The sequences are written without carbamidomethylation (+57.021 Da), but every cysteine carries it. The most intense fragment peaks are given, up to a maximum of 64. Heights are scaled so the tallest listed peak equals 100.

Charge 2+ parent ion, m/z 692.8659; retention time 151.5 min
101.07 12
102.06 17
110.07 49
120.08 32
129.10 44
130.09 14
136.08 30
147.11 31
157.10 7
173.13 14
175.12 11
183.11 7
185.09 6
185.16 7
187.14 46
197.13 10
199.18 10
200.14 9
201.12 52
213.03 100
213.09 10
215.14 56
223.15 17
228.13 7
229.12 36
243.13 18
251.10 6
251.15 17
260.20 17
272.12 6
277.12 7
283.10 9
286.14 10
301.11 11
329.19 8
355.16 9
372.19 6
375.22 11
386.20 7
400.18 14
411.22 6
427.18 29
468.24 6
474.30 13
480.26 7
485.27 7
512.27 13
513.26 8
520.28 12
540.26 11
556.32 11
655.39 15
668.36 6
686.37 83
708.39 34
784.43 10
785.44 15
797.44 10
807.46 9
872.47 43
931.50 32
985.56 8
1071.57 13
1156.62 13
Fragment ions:
mz,ion
147.11,y1 +K
260.20,y2 +L
375.22,y3 +D
474.30,y4 +V
686.37,y6 +PD
785.44,y7 +V
872.47,y8 +S
985.56,y9 +I
1156.62,y11 +GN
229.12,b2 +VE
286.14,b3 +G
400.18,b4 +N
513.26,b5 +I
129.10,y1-H2O
130.09,y1-NH3
668.36,y6-H2O
201.12,a2
372.19,a4
485.27,a5
283.10,internal-EGN-H2O
301.11,internal-EGN
411.22,internal-VPDV
427.18,internal-PDVD
540.26,internal-PDVDL
102.06,immonium E
First choice: VEGNISVPDVDLK
Reliability: 90%
Error: -5.3 ppm | Cleavages seen: 10 of 12 | Species: Danio rerio | Neutral mass: 1383.717 Da

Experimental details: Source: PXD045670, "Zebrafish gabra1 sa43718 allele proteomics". The sample is from Danio rerio. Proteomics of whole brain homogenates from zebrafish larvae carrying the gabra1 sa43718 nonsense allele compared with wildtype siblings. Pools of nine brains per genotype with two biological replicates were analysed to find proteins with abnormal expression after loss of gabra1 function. Recorded for this sample: material: whole brain homogenate. Peptides were produced with trypsin as the protease. The mass spectrometer used for acquisition was Q Exactive.